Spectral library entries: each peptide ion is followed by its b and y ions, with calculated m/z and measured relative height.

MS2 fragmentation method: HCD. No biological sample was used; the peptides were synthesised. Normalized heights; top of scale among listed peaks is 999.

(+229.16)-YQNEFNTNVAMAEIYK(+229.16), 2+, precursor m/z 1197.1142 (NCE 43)
> 376.276   999 y1
> 393.234   949 b1
> 764.378   929 b4
> 539.339   779 y2
> 521.292   689 b2
> 635.335   649 b3
> 911.446   350 b5
> 652.423   340 y3
> 1025.489   340 b6
> 1240.580   200 b8
> 852.503   190 y5
> 781.466   140 y4
> 1126.537   130 b7
> 1054.580   90 y7
> 1339.648   70 b9
> 983.543   50 y6

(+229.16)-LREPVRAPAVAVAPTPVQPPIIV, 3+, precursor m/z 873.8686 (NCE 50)
> 695.430   999 b11(2+)
> 538.360   662 y5
> 231.170   650 y2
> 744.964   650 b12(2+)
> 780.483   537 b13(2+)
> 659.911   437 b10(2+)
> 499.355   337 b2
> 610.377   337 b9(2+)
> 343.254   312 b1
> 490.814   287 b6(2+)
> 441.307   262 y4
> 628.398   250 b3
> 963.587   250 y9
> 829.009   137 b14(2+)
> 824.519   112 b5
> 1471.888   87 y15
> 879.533   62 b15(2+)
> 1301.783   62 y13
> 314.703   50 b3(2+)
> 344.254   50 y3
> 412.763   50 b5(2+)
> 526.332   50 b7(2+)
> 574.859   50 b8(2+)
> 980.620   50 b6
> 1389.853   50 b11
> 725.451   37 b4
> 118.086   25 y1
> 250.181   25 b2(2+)
> 363.229   25 b4(2+)
> 928.059   25 b16(2+)

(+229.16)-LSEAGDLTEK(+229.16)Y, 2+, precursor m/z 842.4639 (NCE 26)
> 802.414   999 b6
> 751.927   949 b10(2+)
> 343.254   739 b1
> 882.513   729 y5
> 559.329   599 b3
> 539.339   569 y2
> 1341.674   440 y10
> 1125.599   280 y8
> 630.366   270 b4
> 430.286   260 b2
> 1054.562   260 y7
> 769.429   240 y4
> 1145.589   200 b9
> 668.382   180 y3
> 915.498   160 b7
> 687.387   110 b5
> 1254.641   110 y9
> 1016.546   100 b8
> 997.540   70 y6

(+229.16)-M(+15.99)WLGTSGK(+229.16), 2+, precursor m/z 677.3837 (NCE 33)
> 678.398   999 y5
> 977.562   370 y7
> 520.329   350 y3
> 791.482   350 y6
> 377.206   330 b1
> 376.276   250 y1
> 433.297   250 y2
> 676.369   240 b3
> 563.285   190 b2
> 621.377   150 y4
> 733.390   80 b4
> 834.438   60 b5
> 921.470   40 b6

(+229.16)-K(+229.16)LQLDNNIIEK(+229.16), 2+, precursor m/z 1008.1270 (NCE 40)
> 587.428   999 b1
> 376.276   819 y1
> 1056.682   589 b5
> 1284.768   569 b7
> 642.887   559 b7(2+)
> 505.318   529 y2
> 828.571   490 b3
> 618.402   440 y3
> 700.512   330 b2
> 959.572   250 y6
> 585.866   230 b6(2+)
> 528.845   220 b5(2+)
> 1170.725   220 b6
> 1397.852   170 b8
> 941.655   130 b4
> 731.486   120 y4
> 1187.683   100 y8
> 699.429   90 b8(2+)
> 1074.599   90 y7
> 1428.826   80 y10
> 1510.936   80 b9
> 845.529   70 y5
> 1639.978   50 b10
> 1315.742   30 y9
> 755.971   20 b9(2+)

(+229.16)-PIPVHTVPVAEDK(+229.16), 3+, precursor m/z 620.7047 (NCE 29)
> 887.504   999 y6
> 437.771   951 b6(2+)
> 444.255   614 y6(2+)
> 387.247   421 b5(2+)
> 487.305   361 b7(2+)
> 620.345   301 y3
> 691.382   277 y4
> 636.428   241 b4
> 376.276   180 y1
> 973.603   132 b7
> 491.303   108 y2
> 440.307   84 b2
> 790.451   72 y5
> 585.366   60 b9(2+)
> 874.535   60 b6
> 493.790   48 y7(2+)
> 535.832   48 b8(2+)
> 986.572   48 y7
> 773.487   36 b5
> 1087.620   36 y8
> 612.843   24 y9(2+)
> 685.406   12 b11(2+)

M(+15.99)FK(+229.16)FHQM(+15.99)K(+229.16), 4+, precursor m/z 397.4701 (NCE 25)
> 431.590   999 y6(3+)
> 468.252   799 y5(2+)
> 480.613   739 y7(3+)
> 376.276   659 y1
> 468.752   390 b5(2+)
> 394.718   260 y4(2+)
> 326.688   240 b3(2+)
> 523.311   180 y2
> 651.370   170 y3
> 326.189   150 y3(2+)
> 652.369   80 b3
> 400.222   70 b4(2+)
> 295.111   60 b2
> 262.159   30 y2(2+)
> 799.437   20 b4
> 312.837   10 b5(3+)

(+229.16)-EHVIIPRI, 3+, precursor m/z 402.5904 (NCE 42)
> 359.213   999 b1
> 496.272   779 b2
> 385.256   500 y3
> 498.340   460 y4
> 611.424   150 y5
> 248.639   140 b2(2+)
> 595.340   90 b3
> 288.203   30 y2
> 298.174   20 b3(2+)
> 710.492   20 y6

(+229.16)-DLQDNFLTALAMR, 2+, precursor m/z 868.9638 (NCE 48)
> 345.197   999 b1
> 175.119   509 y1
> 815.410   509 b5
> 701.367   460 b4
> 458.281   310 b2
> 586.340   250 b3
> 962.478   160 b6
> 1036.561   150 y9
> 377.197   110 y3
> 561.318   100 y5
> 306.159   70 y2
> 490.281   60 y4
> 662.365   40 y6
> 1075.562   30 b7

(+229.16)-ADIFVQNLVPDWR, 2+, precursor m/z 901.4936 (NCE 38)
> 361.198   999 y2
> 416.234   410 b2
> 676.387   240 b4
> 175.119   160 y1
> 1017.557   150 b7
> 529.318   140 b3
> 775.455   140 b5
> 573.278   90 y4
> 903.514   90 b6
> 1130.641   80 b8
> 301.207   70 b1
> 1386.753   60 y11
> 1229.709   50 b9
> 1273.669   50 y10
> 1441.789   30 b11
> 1501.780   30 y12

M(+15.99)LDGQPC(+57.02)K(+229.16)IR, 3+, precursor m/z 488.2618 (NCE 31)
> 601.829   999 y8(2+)
> 544.316   679 y7(2+)
> 451.776   519 y5(2+)
> 658.371   280 y9(2+)
> 175.119   190 y1
> 261.127   80 b2
> 403.249   30 y4(2+)
> 515.805   30 y6(2+)
> 902.544   30 y5
> 288.203   20 y2
> 376.154   20 b3
> 644.833   20 b9(2+)
> 323.234   10 y3(2+)

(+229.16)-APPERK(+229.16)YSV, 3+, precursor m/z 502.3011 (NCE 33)
> 301.207   999 b1
> 602.848   599 y8(2+)
> 441.274   500 y5(2+)
> 624.355   300 b4
> 205.118   200 y2
> 398.260   200 b2
> 725.440   100 y4

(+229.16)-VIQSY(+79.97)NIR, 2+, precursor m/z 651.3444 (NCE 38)
> 175.119   999 y1
> 329.239   569 b1
> 973.450   300 y7
> 442.323   280 b2
> 570.381   260 b3
> 1014.486   260 b6
> 657.413   180 b4
> 900.443   160 b5
> 288.203   70 y2
> 732.308   70 y5
> 860.366   60 y6